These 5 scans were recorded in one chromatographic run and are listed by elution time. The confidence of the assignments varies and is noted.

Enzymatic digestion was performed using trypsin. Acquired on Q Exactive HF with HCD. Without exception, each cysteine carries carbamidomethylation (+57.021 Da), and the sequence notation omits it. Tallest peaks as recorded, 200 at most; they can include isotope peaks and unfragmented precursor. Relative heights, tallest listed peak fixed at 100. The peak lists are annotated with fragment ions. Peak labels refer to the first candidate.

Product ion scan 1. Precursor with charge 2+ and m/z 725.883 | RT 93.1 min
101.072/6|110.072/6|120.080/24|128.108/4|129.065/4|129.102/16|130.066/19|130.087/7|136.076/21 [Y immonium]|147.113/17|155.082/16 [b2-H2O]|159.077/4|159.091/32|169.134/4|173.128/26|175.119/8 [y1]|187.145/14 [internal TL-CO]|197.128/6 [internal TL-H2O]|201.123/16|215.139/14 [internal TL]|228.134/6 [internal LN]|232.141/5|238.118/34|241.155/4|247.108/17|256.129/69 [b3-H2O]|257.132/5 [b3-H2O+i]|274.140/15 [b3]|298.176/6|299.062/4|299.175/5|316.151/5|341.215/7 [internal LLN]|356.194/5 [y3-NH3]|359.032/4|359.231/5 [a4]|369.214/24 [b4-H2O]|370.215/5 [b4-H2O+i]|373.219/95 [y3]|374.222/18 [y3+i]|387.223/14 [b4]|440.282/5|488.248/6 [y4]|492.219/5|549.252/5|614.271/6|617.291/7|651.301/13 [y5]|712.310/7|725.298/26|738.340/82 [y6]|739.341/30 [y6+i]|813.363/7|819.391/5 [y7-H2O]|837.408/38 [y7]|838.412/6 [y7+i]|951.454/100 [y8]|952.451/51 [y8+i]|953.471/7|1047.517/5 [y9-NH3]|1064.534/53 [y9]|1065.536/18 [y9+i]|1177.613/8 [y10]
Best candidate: ATTLLNVSYDPTR
Reliability: firm, 99%
Elemental formula: C63H103N17O22; Explained intensity: 69%; Observed mass: 1449.751 Da

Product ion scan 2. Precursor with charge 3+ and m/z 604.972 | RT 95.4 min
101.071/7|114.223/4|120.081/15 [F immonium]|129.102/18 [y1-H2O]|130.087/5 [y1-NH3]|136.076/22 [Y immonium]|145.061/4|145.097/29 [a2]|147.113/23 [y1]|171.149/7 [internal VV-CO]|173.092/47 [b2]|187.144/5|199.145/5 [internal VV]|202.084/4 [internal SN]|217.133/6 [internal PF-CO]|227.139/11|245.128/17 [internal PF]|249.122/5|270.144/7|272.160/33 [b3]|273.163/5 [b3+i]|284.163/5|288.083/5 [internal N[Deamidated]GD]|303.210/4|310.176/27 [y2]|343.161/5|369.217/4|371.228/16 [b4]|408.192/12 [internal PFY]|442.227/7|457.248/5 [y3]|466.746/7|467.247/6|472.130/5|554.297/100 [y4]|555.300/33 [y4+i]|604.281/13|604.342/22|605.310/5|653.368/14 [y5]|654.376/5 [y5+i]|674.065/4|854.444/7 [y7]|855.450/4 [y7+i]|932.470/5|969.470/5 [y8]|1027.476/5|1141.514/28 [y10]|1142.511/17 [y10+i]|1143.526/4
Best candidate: TAVVSTIN[Deamidated]GDSNVPFYK
Reliability: good, 90%
Elemental formula: C81H125N19O28; Explained intensity: 78%; Observed mass: 1811.894 Da

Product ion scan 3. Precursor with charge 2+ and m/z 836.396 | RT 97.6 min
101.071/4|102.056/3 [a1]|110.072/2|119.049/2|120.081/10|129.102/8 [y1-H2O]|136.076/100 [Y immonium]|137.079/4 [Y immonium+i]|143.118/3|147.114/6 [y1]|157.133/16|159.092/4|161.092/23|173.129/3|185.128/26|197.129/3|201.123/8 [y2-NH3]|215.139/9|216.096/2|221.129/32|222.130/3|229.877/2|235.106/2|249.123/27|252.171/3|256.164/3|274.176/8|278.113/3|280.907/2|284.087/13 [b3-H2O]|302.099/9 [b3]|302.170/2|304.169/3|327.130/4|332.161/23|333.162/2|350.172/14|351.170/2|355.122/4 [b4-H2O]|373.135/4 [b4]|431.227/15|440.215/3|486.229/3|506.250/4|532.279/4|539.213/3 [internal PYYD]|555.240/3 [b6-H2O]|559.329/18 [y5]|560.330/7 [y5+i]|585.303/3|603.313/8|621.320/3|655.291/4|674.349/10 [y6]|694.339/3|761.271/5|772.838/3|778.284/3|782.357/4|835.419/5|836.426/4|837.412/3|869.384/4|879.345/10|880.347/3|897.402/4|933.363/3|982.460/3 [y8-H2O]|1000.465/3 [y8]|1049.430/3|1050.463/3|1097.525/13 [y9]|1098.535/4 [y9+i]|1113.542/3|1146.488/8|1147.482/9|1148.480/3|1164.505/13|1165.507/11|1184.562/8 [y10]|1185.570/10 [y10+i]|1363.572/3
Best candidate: EGDAISPYYDPMIAK isolated at M+2
Reliability: firm, 99%
Elemental formula: C75H112N16O25S; Explained intensity: 37%; Observed mass: 1670.777 Da (M+2 peak)

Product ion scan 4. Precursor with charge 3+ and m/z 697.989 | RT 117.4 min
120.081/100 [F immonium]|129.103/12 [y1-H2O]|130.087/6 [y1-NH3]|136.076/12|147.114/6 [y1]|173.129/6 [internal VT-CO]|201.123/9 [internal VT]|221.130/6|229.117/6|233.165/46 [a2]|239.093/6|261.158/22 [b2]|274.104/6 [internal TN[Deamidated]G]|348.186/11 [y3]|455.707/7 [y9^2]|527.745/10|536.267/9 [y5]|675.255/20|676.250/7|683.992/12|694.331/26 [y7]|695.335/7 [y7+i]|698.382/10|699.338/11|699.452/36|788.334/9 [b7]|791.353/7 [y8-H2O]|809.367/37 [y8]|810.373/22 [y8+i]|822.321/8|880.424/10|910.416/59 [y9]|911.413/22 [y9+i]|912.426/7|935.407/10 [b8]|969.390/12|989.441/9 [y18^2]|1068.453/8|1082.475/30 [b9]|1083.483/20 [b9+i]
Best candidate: IFGSDHMFFVTN[Deamidated]GTSTSNK isolated at M+1
Reliability: good, 85%
Elemental formula: C92H135N23O31S; Explained intensity: 73%; Observed mass: 2090.945 Da (M+1 peak)

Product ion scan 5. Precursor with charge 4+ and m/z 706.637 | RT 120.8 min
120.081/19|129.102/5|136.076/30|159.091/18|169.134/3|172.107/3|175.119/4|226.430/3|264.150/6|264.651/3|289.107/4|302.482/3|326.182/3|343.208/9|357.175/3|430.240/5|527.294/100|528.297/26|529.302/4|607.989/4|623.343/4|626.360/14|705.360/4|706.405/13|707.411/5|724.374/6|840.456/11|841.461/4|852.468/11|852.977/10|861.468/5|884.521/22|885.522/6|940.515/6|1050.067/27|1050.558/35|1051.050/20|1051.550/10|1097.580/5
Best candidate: not identified
Observed mass: 2822.519 Da